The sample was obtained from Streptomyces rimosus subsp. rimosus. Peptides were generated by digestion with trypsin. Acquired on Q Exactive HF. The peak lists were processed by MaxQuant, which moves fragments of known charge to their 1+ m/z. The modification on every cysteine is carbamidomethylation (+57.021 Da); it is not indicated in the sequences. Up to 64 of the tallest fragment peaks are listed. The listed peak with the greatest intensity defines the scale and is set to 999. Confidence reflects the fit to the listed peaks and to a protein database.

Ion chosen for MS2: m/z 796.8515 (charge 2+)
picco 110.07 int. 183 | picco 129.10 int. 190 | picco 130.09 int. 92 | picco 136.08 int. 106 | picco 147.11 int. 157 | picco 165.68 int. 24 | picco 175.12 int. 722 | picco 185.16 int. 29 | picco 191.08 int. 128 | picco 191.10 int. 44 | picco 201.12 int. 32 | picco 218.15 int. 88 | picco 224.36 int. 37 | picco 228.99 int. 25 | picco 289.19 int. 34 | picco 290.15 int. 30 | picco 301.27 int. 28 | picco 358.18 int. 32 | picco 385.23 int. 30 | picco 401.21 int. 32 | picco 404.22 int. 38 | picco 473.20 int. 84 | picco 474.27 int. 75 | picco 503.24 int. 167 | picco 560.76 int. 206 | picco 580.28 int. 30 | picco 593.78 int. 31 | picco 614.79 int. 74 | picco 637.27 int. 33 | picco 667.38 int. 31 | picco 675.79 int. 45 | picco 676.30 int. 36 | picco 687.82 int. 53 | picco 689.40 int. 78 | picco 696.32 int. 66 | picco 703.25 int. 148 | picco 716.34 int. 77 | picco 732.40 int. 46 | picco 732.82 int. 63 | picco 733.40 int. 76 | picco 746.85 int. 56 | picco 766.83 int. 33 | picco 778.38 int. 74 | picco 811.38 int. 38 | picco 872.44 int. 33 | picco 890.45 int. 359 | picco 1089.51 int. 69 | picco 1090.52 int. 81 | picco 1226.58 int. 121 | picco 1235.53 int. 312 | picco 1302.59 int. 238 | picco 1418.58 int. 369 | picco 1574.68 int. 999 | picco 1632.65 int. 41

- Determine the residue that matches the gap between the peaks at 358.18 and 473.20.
  The distance between the peaks is 115.02, which fits the residue mass of aspartate (D), 115.03.

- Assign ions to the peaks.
  y1 175.12; y2 290.15; y4 474.27; y7 890.45; y8^2 503.24; y9^2 560.76; y10 1235.53; y11^2 675.79; b3 358.18; b4 473.20; b6 703.25; b12 1418.58; y7-H2O 872.44

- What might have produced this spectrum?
  KNDDDDMRELADR (prob. 0.99)